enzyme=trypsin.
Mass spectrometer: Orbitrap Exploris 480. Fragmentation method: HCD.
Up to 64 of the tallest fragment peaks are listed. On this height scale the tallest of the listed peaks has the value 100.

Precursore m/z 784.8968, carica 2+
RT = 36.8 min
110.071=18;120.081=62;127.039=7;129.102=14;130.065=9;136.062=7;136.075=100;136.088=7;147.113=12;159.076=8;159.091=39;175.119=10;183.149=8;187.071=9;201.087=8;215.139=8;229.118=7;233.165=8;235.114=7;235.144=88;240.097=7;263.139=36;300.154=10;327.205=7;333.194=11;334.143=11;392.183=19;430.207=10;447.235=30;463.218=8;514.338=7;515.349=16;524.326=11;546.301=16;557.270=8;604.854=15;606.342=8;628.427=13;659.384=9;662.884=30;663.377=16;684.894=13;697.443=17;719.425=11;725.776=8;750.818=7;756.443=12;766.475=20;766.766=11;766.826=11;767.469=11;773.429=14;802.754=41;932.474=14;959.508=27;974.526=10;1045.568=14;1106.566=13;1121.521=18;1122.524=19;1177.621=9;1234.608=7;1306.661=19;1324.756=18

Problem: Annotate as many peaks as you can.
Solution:
120.081  F immonium
129.102  y1-H2O
136.075  Y immonium
147.113  y1
159.091  W immonium
201.087  int(EA)
229.118  int(VE)
235.144  a2
263.139  b2
300.154  int(VEA)
333.194  y2
392.183  b3
430.207  y3-NH3
447.235  y3
463.218  b4
546.301  y4
659.384  y5
773.429  y6
959.508  y7
1106.566  y8
1177.621  y9
1306.661  y10

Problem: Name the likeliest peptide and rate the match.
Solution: YVEAFWNLVNWK
Probability: 99%